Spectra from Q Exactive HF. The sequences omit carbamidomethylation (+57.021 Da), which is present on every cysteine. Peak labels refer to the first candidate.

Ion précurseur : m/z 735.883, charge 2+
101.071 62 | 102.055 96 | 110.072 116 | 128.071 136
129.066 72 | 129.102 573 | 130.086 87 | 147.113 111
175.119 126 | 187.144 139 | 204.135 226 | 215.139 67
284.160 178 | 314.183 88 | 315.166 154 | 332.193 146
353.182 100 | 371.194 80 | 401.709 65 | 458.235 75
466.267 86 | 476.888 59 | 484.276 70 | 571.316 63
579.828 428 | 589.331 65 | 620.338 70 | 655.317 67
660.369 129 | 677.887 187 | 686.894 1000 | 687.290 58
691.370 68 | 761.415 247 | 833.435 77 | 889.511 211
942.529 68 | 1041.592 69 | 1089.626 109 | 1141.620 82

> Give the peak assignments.
y1 +K = 147.113, y2 +G = 204.135, y3 +Q = 332.193, y6 +TGV = 589.331, y7 +A = 660.369, y8 +T = 761.415, y9 +K = 889.511, y11 +SI = 1089.626, b2 +TL = 215.139, y1-H2O = 129.102, y1-NH3 = 130.086, y3-H2O = 314.183, y3-NH3 = 315.166, y6-H2O = 571.316, y12-H3PO4++ = 579.828, b3-H3PO4 = 284.160, b4-H3PO4 = 371.194, b5-H3PO4 = 484.276, b10-H3PO4 = 942.529, b11-H3PO4 = 1041.592, a2 = 187.144, parent-H3PO4++ = 686.894, imm. Q = 101.071

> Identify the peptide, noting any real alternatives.
TLS[+79.9663]SIKTATGVQGK, probability 0.95; alternatively TLSS[+79.9663]IKTATGVQGK, probability 0.05
The peaks do not settle the modification site.

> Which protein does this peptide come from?
Rab GTPase-activating protein 1 (RABGAP1, Q9Y3P9), residues 1053 to 1066.

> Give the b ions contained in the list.
b2.

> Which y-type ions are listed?
y1, y2, y3, y6, y7, y8, y9 and y11.

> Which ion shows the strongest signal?
Assignment for m/z 686.894: parent-H3PO4++, i.e. the whole peptide after loss of phosphoric acid.